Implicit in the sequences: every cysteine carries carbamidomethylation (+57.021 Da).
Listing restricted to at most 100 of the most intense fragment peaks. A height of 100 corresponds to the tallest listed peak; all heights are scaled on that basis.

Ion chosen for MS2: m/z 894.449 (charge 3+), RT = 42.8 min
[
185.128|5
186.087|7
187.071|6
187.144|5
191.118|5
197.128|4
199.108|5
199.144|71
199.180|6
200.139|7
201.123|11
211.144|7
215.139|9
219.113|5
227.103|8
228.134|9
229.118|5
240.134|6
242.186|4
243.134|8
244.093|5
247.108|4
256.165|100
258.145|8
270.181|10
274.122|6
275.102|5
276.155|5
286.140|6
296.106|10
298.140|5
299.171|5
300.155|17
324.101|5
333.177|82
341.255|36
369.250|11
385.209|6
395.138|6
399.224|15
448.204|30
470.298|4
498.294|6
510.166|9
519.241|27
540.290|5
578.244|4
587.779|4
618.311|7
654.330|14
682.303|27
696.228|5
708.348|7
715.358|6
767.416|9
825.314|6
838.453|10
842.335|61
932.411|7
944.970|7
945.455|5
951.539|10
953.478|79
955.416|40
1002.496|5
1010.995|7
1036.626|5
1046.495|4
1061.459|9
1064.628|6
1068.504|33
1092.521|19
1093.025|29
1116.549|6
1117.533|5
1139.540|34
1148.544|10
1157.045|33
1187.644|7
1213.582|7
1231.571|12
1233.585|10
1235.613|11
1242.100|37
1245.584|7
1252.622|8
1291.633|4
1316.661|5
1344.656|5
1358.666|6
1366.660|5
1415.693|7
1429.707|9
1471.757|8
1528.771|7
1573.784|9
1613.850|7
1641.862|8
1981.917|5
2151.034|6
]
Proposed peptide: VVGIEYDPNRTANIALICYADGEK
Estimated probability: 99%
Chemical formula: C117H185N31O39S
Explained intensity: 75%
Backbone bonds with an ion: 18 of 23
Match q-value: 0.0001
Protein match: Large ribosomal subunit protein uL2 (rplB, A0AAQ2UFK4)
Position in protein: 79-102
Protein's organism: Roseburia intestinalis
Neutral mass: 2680.325 Da
Assignments:
m/z 256.17: b3
m/z 333.18: y3
m/z 953.48: y17++
m/z 199.14: b2
m/z 842.34: y7
m/z 955.42: y8
m/z 1242.10: y22++
m/z 341.26: a4
m/z 1139.54: y10
m/z 1157.05: y20++
m/z 1068.50: y9
m/z 448.20: y4
m/z 1093.03: y19++ iso1
m/z 519.24: y5
m/z 682.30: y6
m/z 1092.52: y19++
m/z 300.16: GIE internal
m/z 399.22: VGIE internal
m/z 654.33: PNRTAN internal
m/z 369.25: b4
m/z 1233.59: y22-NH3++
m/z 270.18: VGI internal
m/z 296.11: CY-CO internal
m/z 215.14: IE-CO internal
m/z 1429.71: b13
m/z 510.17: CYAD internal
m/z 228.13: NI internal
m/z 258.15: y2-H2O
m/z 243.13: IE internal
m/z 1252.62: y11
m/z 1011.00: y18++
m/z 944.97: y17-NH3++
m/z 1213.58: y21++
m/z 186.09: AN internal
m/z 200.14: NI-CO internal
m/z 498.29: b5
m/z 187.07: AD internal
m/z 395.14: CYA internal
m/z 274.12: IC internal
m/z 825.31: y7-NH3
m/z 715.36: b13++
m/z 276.16: y2
m/z 299.17: ANI internal
m/z 540.29: PNRTA internal
m/z 324.10: CY internal
m/z 1366.66: y12
m/z 244.09: ADG internal
m/z 185.13: IA internal
m/z 470.30: a5
m/z 1291.63: y23++

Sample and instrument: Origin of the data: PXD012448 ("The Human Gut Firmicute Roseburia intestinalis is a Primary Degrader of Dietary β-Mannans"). Organism(s): Roseburia intestinalis L1-82. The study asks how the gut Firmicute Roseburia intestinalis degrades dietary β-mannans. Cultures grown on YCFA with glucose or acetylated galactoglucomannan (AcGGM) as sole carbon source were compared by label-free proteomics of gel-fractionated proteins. Conditions of this sample: strain: L1-82; genome: PRJNA30005; medium: YCFA with 0.5% glucose; time: mid-exponential phase. Digestion enzyme: trypsin. Instrument = Q Exactive; fragmentation = HCD.